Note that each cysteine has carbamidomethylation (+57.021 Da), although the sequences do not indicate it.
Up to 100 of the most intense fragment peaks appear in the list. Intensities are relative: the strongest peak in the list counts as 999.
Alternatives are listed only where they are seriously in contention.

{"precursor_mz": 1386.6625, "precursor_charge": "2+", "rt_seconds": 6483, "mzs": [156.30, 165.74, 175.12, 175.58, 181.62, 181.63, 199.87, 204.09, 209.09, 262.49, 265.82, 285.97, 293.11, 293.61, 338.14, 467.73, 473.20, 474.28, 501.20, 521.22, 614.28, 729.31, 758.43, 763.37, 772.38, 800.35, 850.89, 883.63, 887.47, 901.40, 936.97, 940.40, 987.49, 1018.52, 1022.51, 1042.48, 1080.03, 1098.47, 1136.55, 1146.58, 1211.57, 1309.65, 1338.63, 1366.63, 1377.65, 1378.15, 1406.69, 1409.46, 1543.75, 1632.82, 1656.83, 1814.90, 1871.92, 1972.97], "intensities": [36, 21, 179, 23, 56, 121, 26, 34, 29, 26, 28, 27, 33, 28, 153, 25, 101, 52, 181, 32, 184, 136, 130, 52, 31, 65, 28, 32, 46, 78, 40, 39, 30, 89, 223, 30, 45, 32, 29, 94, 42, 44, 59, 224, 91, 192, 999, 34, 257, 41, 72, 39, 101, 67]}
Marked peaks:
| m/z | ion |
|---|---|
| 175.12 | y1 |
| 474.28 | y3 |
| 758.43 | y6 |
| 887.47 | y7 |
| 1018.52 | y8 |
| 1146.58 | y9 |
| 1309.65 | y10 |
| 1406.69 | y11 |
| 1543.75 | y12 |
| 772.38 | y12^2 |
| 1656.83 | y13 |
| 1814.90 | y15 |
| 1871.92 | y16 |
| 1972.97 | y17 |
| 1022.51 | y18^2 |
| 1080.03 | y19^2 |
| 1136.55 | y20^2 |
| 209.09 | b2 |
| 338.14 | b3 |
| 501.20 | b4 |
| 614.28 | b5 |
| 729.31 | b6 |
| 800.35 | b7 |
| 901.40 | b8 |
| 1366.63 | b13 |
| 763.37 | y12-18^2 |
| 1098.47 | b11-18 |
| 1211.57 | b12-18 |
| 473.20 | a4 |
| 1338.63 | a13 |
| 1377.65 | prec-18^2 |
| 1378.15 | prec-17^2 |
| 293.11 | int. EY |
| 521.22 | int. EYLD |
Peptide call: (pyro)-QPEYLDATGGTLHPYQMEGLNWLR
Posterior probability: 0.99
PTMs: cyclisation to pyroglutamate on the N-terminus
Chemical formula: C125H182N32O38S
Monoisotopic mass: 2771.3014 Da
Share of listed intensity explained: 85%
Backbone bonds with an ion: 18 of 23
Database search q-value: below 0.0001
Measured neutral mass: 2771.310 Da
Residues the ladder does not order: Q1-P2, G10-T11, G19-N21, W22-L23

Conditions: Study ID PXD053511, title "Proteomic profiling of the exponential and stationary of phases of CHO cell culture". Sample source (organism): Cricetulus griseus. Recorded for this sample: strain: CHO-K1GS (non-antibody producing); material: cell pellet; medium: CD FortiCHO with 4 mM L-glutamine; treatment: cycloheximide before harvest; dose: 100 µg/ml for 5 min; time: 96 h (exponential phase). The protease here was trypsin. Acquired on Orbitrap Eclipse with HCD.